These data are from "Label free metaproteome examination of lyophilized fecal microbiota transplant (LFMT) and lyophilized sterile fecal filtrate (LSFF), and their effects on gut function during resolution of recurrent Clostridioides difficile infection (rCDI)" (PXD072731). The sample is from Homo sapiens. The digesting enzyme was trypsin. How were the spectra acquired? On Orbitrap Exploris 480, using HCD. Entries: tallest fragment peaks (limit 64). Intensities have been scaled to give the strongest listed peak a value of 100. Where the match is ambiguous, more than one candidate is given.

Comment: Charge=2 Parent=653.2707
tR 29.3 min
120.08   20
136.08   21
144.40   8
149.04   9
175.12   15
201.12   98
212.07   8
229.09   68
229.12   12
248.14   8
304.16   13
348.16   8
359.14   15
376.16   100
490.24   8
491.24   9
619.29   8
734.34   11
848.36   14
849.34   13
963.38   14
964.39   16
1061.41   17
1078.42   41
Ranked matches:
1. DLNDDNEWER [0.99]
Modified residues: none | Mass error: -0.1 ppm | Share of listed intensity explained: 34% | Cleavages seen: 6 of 9 | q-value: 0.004 | Protein's organism: Homo sapiens
Peaks accounted for: y1 175.12 | y2 304.16 | y4 619.29 | y6 848.36 | y7 963.38 | b2 229.12 | a2 201.12 | y7 iso1 964.39